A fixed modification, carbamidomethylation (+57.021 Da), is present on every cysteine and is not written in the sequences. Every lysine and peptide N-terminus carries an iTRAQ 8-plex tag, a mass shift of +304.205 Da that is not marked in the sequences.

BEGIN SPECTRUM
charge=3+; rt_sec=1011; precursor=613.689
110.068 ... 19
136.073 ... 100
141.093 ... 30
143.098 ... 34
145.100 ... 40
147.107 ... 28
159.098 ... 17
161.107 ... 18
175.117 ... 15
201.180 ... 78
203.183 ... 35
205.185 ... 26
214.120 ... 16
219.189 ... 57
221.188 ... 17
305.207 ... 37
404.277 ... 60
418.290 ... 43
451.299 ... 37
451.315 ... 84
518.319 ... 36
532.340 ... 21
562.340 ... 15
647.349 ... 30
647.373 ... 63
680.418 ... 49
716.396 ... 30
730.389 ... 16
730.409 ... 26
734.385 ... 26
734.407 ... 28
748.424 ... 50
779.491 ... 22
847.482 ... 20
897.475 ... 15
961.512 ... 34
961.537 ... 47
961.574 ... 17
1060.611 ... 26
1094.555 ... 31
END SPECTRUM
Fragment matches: 451.315 = y1 +K | 680.418 = y3 +TQ | 779.491 = y4 +V | 404.277 = b1 +V | 518.319 = b2 +N | 647.373 = b3 +E | 748.424 = b4 +T | 847.482 = b5 +V | 961.537 = b6 +N | 1060.611 = b7 +V | 562.340 = y2-NH3 | 730.409 = b4-H2O
Peptide: VNETVNVVTQK [high, 99%]
Modified residues: only the fixed ones
Formula: C66[13C]14H139N21[15N]2O25
Bonds covered: 9 of 10
Residues the ladder does not order: T9-Q10

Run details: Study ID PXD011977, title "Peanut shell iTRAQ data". The sample under study is from Arachis hypogaea. Sample details: run type: fraction series; material: shell; extract: high-pH reversed-phase peptide fraction; itraq channels: mixed treatment conditions. Enzyme used for proteolysis: trypsin. Instrument = TripleTOF 5600.